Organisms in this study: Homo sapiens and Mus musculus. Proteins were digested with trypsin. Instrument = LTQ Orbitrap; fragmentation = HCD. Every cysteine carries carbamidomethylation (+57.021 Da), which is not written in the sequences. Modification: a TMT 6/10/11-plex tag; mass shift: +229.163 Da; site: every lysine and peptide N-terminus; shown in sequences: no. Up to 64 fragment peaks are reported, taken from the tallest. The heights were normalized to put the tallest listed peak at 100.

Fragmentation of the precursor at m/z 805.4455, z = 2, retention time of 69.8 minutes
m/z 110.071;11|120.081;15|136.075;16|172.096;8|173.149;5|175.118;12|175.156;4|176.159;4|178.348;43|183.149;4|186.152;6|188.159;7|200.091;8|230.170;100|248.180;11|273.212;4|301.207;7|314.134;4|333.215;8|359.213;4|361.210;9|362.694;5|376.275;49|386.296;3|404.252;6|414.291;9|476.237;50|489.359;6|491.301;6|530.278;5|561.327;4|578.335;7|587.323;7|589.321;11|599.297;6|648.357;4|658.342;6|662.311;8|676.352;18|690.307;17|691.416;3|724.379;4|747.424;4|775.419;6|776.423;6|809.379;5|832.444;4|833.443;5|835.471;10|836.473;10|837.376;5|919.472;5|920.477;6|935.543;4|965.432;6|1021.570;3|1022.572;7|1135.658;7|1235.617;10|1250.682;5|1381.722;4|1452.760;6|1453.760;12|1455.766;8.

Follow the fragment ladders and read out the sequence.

At charge 2+, a precursor m/z of 805.4455 gives a neutral mass of 1608.876 Da.

y series, reading in from the C-terminus, initial value water plus a proton (19.018):
y1 376.275: +357.257 = K(+229.16)
y2 491.301: +115.026 = D
y3 578.335: +87.034 = S
y4 691.416: +113.081 = L/I
y6 835.471: +144.055 = tentatively G + S, order unknown
y ion 1021.570: +186.099 = tentatively W, or S + V, order unknown
Gap from the last y ion to MH+: 588.31 = a gap that this step does not resolve

b ladder (N-terminus first), start = proton (1.007):
b1 361.210: +360.203 = M with the terminal +229.16
b2 476.237: +115.027 = D
b3 589.321: +113.084 = L/I
b4 676.352: +87.031 = S
b5 775.419: +99.067 = V
b6 832.444: +57.025 = G
b7 919.472: +87.028 = S

Record: peptide MDLSVGSLSDK, matched; mass 1608.880 Da, calculated. The ladders do not distinguish L from I.

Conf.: 0.99
Marked peaks: y1 +K at 376.275; y2 +D at 491.301; y3 +S at 578.335; y4 +L at 691.416; y6 +GS at 835.471; y8 +SV at 1021.570; b1 +M at 361.210; b2 +D at 476.237; b3 +L at 589.321; b4 +S at 676.352; b5 +V at 775.419; b6 +G at 832.444; b7 +S at 919.472; b4-H2O at 658.342; a1 at 333.215; a3 at 561.327; a4 at 648.357; a5 at 747.424; tag ion at 230.170; b5 isotope at 776.423; y6 isotope at 836.473